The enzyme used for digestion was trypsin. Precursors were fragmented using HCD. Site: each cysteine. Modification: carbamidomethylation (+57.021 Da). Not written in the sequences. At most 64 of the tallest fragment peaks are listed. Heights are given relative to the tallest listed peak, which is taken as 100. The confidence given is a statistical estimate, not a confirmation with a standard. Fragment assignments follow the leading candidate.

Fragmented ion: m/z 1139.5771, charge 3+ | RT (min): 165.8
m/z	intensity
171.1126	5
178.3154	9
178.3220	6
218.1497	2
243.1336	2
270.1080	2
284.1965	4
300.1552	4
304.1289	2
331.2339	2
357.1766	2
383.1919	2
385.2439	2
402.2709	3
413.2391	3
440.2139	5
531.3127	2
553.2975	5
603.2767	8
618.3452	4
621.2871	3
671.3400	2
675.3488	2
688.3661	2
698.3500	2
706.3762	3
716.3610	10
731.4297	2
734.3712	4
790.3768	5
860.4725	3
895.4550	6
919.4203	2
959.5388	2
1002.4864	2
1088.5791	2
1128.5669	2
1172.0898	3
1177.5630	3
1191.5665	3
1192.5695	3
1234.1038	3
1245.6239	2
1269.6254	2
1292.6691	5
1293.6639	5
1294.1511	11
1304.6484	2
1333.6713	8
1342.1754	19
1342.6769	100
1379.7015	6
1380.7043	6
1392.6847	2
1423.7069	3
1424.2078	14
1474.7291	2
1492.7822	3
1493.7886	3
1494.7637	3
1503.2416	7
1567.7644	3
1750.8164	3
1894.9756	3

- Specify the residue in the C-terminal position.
  It is lysine (K).

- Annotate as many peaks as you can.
  218.1497 is y2 +AK, 331.2339 is y3 +L, 402.2709 is y4 +A, 531.3127 is y5 +E, 618.3452 is y6 +S, 731.4297 is y7 +L, 860.4725 is y8 +E, 959.5388 is y9 +V, 1088.5791 is y10 +E, 1292.6691 is y12 +GF, 1379.7015 is y13 +S, 1492.7822 is y14 +L, 1342.1754 is y25(2+), 1423.7069 is y26(2+) +Y, 171.1126 is b2 +IG, 284.1965 is b3 +L, 413.2391 is b4 +E, 734.3712 is b7 +GTY, 385.2439 is y4-NH3, 1333.6713 is y25-NH3(2+), 553.2975 is b6-H2O, 716.3610 is b7-H2O, 706.3762 is a7, 300.1552 is int(GLE), 357.1766 is int(GLEG), 675.3488 is int(PPFSFV), 1293.6639 is y12 isotope, 1380.7043 is y13 isotope, 1493.7886 is y14 isotope

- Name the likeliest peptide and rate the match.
  IGLEGTYPPFSFVDESGKLSGFEVELSEALAK
Match confidence: secure